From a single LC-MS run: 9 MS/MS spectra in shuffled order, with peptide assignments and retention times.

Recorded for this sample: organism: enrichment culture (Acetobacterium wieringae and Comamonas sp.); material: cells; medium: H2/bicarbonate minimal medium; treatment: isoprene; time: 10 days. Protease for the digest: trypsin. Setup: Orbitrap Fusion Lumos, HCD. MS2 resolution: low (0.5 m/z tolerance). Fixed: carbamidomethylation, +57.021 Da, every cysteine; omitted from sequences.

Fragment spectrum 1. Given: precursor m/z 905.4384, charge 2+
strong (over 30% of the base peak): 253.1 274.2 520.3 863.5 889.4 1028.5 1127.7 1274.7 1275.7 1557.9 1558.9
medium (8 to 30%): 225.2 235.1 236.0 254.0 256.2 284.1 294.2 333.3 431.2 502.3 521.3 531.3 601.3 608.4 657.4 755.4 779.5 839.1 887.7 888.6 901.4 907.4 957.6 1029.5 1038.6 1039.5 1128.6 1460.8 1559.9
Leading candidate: DHPWFVATQAHPEFK
Match confidence: confident, 99%
Fragment assignments:
b2 253.1
y4 520.3
y13 M+1 1558.9
y13 1557.9
y9 1028.5
y11 1274.7
y10 1127.7
b2-H2O 235.1
y13^2 779.5
y10 M+1 1128.6
a2 225.2
y4 M+1 521.3
y14-H2O^2 839.1
y5 657.4
y9 M+1 1029.5
y2 294.2
y12 1460.8
y8 957.6
y4-H2O 502.3
Elution time: 32.6 minutes

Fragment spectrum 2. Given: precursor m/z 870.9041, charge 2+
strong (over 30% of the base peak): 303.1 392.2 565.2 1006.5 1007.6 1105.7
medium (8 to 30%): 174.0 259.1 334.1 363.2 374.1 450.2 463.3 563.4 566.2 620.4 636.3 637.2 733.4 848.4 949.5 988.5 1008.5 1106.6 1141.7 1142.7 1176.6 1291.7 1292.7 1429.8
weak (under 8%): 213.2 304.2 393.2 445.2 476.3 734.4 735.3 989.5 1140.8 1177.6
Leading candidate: [+42.0106]-MEFDAVGTDLGSISEK
Match confidence: confident, 99%
Fragment assignments:
y10 1006.5
y10 M+1 1007.6
b2 303.1
b4 565.2
y11 1105.7
b5 636.3
y3 363.2
b1 174.0
y6 620.4
y11 M+1 1106.6
y7 733.4
y9 949.5
y13 1291.7
y12 1176.6
b4 M+1 566.2
b3 450.2
y10-H2O 988.5
y8 848.4
y5 563.4
b5 M+1 637.2
y2-NH3 259.1
y13 M+1 1292.7
y4 476.3
y7 M+1 734.4
y12 M+1 1177.6
b6 735.3
Elution time: 40.9 minutes

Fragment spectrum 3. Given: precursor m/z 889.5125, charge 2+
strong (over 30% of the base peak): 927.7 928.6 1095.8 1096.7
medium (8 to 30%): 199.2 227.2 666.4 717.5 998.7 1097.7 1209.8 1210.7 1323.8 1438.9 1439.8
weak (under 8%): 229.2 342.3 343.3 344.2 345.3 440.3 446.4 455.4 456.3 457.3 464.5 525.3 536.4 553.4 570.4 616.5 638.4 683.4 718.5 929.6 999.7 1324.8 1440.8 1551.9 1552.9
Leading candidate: ILLDNNPAPLTGLTGLR
Match confidence: confident, 99%
Fragment assignments:
y11 1095.8
y9 927.7
y11 M+1 1096.7
y9 M+1 928.6
b2 227.2
y10 998.7
y12 1209.8
y14 1438.9
y13 1323.8
y14 M+1 1439.8
a2 199.2
y7 717.5
y12 M+1 1210.7
b6-NH3 666.4
y6 616.5
y13 M+1 1324.8
y10 M+1 999.7
y9^2 464.5
y15 1551.9
b6 683.4
b4 455.4
y4 446.4
y15 M+1 1552.9
y3 345.3
y7 M+1 718.5
Elution time: 39.5 minutes

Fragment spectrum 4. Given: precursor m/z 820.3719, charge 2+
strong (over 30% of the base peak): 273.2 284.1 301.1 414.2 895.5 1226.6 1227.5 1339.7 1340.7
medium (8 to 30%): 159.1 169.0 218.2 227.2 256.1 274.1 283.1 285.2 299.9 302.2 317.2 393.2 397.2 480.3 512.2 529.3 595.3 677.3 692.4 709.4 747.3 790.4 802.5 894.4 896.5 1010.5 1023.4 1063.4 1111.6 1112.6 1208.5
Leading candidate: NWLDTDWNDYVAK
Match confidence: confident, 99%
Fragment assignments:
a2 273.2
y10 1226.6
b2 301.1
y11 1339.7
y11 M+1 1340.7
b3 414.2
y7 895.5
y10 M+1 1227.5
b2-NH3 284.1
y6 709.4
y4 480.3
immonium W 159.1
y9 1111.6
y8 1010.5
y2 218.2
b2-H2O 283.1
y9 M+1 1112.6
y3 317.2
y7 M+1 896.5
b4 529.3
y5 595.3
y6-NH3 692.4
b3-NH3 397.2
b4-NH3 512.2
y10-H2O 1208.5
Elution time: 38.9 minutes

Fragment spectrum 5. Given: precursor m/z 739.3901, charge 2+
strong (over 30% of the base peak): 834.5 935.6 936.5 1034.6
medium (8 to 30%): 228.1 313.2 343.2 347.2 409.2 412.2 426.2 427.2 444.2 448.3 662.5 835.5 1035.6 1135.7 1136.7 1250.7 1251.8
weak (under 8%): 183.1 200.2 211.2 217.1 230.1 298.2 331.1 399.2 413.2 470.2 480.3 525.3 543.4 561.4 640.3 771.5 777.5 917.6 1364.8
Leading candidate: LNDTVTGDTLTSIK
Match confidence: confident, 99%
Fragment assignments:
y9 935.6
y10 1034.6
y8 834.5
y9 M+1 936.5
y12 1250.7
b2 228.1
y11 1135.7
b3 343.2
b4-H2O 426.2
y10 M+1 1035.6
y12 M+1 1251.8
y8 M+1 835.5
y4 448.3
y6 662.5
b4 444.2
y11 M+1 1136.7
y3 347.2
b2-NH3 211.2
y5 561.4
y7 777.5
b5-H2O 525.3
y13 1364.8
a2 200.2
Elution time: 31.5 minutes

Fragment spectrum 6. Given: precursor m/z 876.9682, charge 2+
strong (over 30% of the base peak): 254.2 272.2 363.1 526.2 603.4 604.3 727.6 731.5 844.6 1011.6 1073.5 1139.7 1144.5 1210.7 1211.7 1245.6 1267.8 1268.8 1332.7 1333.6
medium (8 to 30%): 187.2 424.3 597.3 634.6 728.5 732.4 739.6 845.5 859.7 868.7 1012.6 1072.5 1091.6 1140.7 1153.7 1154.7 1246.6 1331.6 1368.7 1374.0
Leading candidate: GQGGWGGPLVIKPTEEK
Match confidence: confident, 99%
Fragment assignments:
y5 603.4
y11 1210.7
y13^2 727.6
y6 731.5
y11 M+1 1211.7
y12 1267.8
a4 272.2
y7 844.6
b6-NH3 526.2
y12 M+1 1268.8
y5 M+1 604.3
y10 1153.7
y6 M+1 732.4
b15^2 739.6
y12^2 634.6
y7 M+1 845.5
y10 M+1 1154.7
Elution time: 32.3 minutes

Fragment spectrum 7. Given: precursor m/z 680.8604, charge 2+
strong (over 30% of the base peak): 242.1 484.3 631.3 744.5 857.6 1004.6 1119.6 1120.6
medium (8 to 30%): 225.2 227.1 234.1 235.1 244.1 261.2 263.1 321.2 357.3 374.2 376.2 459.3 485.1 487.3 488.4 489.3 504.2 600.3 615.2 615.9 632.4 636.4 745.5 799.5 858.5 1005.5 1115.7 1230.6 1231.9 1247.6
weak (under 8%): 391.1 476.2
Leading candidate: LQDFLLFYSSK
Match confidence: confident, 99%
Fragment assignments:
y9 1119.6
y6 744.5
y9 M+1 1120.6
y4 484.3
y5 631.3
y8 1004.6
b2 242.1
y7 857.6
y3 321.2
b3 357.3
y7 M+1 858.5
b2-NH3 225.2
b4-NH3 487.3
y6 M+1 745.5
y10-NH3 1230.6
y5 M+1 632.4
y8 M+1 1005.5
y10 1247.6
b5-NH3 600.3
y4 M+1 485.1
y2 234.1
b4 504.2
a4 476.2
Elution time: 40.2 minutes

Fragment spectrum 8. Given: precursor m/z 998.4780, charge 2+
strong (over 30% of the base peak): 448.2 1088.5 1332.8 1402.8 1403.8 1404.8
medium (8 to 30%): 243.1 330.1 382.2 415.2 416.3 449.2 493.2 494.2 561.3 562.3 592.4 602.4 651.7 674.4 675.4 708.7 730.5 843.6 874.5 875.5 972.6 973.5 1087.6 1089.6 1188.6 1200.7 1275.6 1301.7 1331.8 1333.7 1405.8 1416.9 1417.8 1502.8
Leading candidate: DTSEFDTLDELKADVAAR
Match confidence: confident, 99%
Fragment assignments:
y10 1087.6
b4-H2O 415.2
y11 1200.7
y4 416.3
y13 1416.9
y12 1301.7
y8 843.6
y6 602.4
y12^2 651.7
y7 730.5
y9 972.6
y13 M+1 1417.8
y9 M+1 973.5
Elution time: 37.0 minutes

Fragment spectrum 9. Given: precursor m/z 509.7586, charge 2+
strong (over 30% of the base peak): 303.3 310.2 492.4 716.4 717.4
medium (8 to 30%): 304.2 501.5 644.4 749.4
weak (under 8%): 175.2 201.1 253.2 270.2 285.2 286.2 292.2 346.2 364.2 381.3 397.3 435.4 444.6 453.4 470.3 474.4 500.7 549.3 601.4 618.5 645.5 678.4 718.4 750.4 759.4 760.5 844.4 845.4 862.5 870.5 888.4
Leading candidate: LRAEMDQR
Match confidence: confident, 99%
Fragment assignments:
b6 716.4
y2 303.3
b6 M+1 717.4
y6 749.4
b2-NH3 253.2
y2-NH3 286.2
y1 175.2
b7 844.4
b4 470.3
y6 M+1 750.4
y7-NH3 888.4
b5 601.4
y2-H2O 285.2
b7 M+1 845.4
y4 549.3
b2 270.2
y5 678.4
Elution time: 22.2 minutes